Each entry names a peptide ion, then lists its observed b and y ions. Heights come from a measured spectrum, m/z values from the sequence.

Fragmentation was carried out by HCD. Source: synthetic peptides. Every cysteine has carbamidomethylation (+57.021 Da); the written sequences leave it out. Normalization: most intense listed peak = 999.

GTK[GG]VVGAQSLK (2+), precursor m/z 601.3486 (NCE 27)
147.11 110 y1;
159.08 20 b2;
260.20 40 y2;
347.23 90 y3;
401.21 380 b3;
475.29 70 y4;
500.28 340 b4;
522.31 679 y9 2+;
546.32 100 y5;
572.84 200 y10 2+;
599.35 260 b5;
603.35 839 y6;
656.37 30 b6;
702.41 999 y7;
727.41 40 b7;
801.48 759 y8;
855.47 30 b8;
942.50 30 b9;
1043.62 60 y9;
1055.58 50 b10

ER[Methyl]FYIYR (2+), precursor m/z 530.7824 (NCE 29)
175.12 500 y1;
300.17 40 b2;
338.18 70 y2;
381.20 10 y5 2+;
447.24 20 b3;
451.27 100 y3;
466.26 999 y6 2+;
610.30 110 b4;
614.33 160 y4;
723.38 340 b5;
761.40 440 y5;
886.45 320 b6

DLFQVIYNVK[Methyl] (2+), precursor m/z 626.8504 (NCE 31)
161.13 60 y1;
229.12 460 b2;
260.20 60 y2;
325.70 20 y5 2+;
374.24 120 y3;
376.19 150 b3;
504.25 90 b4;
512.79 30 y8 2+;
537.30 400 y4;
603.31 60 b5;
650.39 859 y5;
716.40 10 b6;
749.46 999 y6;
877.51 569 y7;
1024.58 290 y8

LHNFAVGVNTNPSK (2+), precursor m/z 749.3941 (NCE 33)
147.11 180 y1;
234.14 50 y2;
251.15 999 b2;
331.20 380 y3;
365.19 270 b3;
445.24 80 y4;
512.26 80 b4;
546.29 90 y5;
583.30 140 b5;
584.30 30 b11 2+;
660.33 140 y6;
682.37 100 b6;
692.85 200 y13 2+;
739.39 40 b7;
759.40 50 y7;
816.42 300 y8;
838.46 40 b8;
915.49 180 y9;
952.50 10 b9;
986.53 190 y10;
1133.59 180 y11;
1167.59 30 b11;
1247.64 350 y12

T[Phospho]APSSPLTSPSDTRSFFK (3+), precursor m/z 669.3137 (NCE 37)
147.11 490 y1;
294.18 280 y2;
393.22 140 y6 2+;
542.77 500 y9 2+;
586.29 230 y10 2+;
636.81 220 y11 2+;
693.36 180 y12 2+;
741.88 500 y13 2+;
785.43 719 y6;
828.92 160 y15 2+;
900.46 130 y7;
987.49 280 y8;
1084.54 999 y9;
1171.57 430 y10;
1272.62 400 y11;
1482.76 100 y13

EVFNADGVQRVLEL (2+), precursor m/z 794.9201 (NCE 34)
132.10 110 y1;
229.12 766 b2;
261.14 96 y2;
374.23 27 y3;
376.19 110 b3;
490.23 55 b4;
558.78 68 b10 2+;
561.27 110 b5;
629.40 260 y5;
676.29 14 b6;
733.32 14 b7;
757.46 424 y6;
856.53 110 y7;
913.55 999 y8;
1028.57 753 y9;
1099.61 493 y10;
1116.54 123 b10;
1213.65 520 y11;
1215.61 110 b11;
1328.70 123 b12;
1360.72 356 y12;
1457.74 14 b13

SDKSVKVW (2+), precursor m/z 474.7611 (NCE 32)
203.07 140 b2;
205.10 999 y1;
304.17 310 y2;
331.16 160 b3;
372.72 170 b7 2+;
373.73 330 y6 2+;
418.19 160 b4;
431.25 140 y7 2+;
432.26 160 y3;
517.26 250 b5;
531.33 100 y4;
618.36 400 y5;
645.36 200 b6;
744.43 360 b7;
746.46 200 y6

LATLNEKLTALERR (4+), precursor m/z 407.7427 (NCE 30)
166.11 70 y2 2+;
175.12 110 y1;
185.13 200 b2;
286.18 80 b3;
287.18 20 y4 2+;
322.70 80 y5 2+;
331.22 100 y2;
373.22 390 y6 2+;
385.72 10 b7 2+;
429.76 519 y7 2+;
442.27 20 b8 2+;
448.26 120 y11 3+;
460.26 30 y3;
481.95 60 y12 3+;
485.28 70 b13 3+;
493.81 80 y8 2+;
505.63 30 y13 3+;
513.30 20 b5;
528.31 30 b10 2+;
558.33 120 y9 2+;
615.35 999 y10 2+;
644.38 50 y5;
671.89 589 y11 2+;
722.42 120 y12 2+;
727.42 70 b13 2+;
745.43 20 y6

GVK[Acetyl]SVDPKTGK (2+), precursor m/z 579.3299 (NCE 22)
147.11 30 y1;
157.10 70 b2;
204.13 60 y2;
305.18 80 y3;
327.20 549 b3;
414.23 130 b4;
501.28 999 y9 2+;
513.30 60 b5;
530.33 789 y5;
550.82 30 y10 2+;
628.33 420 b6;
645.36 240 y6;
744.43 150 y7;
831.46 659 y8;
853.48 30 b8;
954.53 40 b9;
1001.56 110 y9;
1011.55 20 b10

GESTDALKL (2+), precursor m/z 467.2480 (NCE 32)
132.10 188 y1;
187.07 999 b2;
260.20 984 y2;
274.10 101 b3;
330.70 29 y6 2+;
373.28 203 y3;
374.22 14 y7 2+;
375.15 666 b4;
401.70 14 b8 2+;
444.32 246 y4;
559.34 362 y5;
561.22 14 b6;
660.39 203 y6;
747.42 695 y7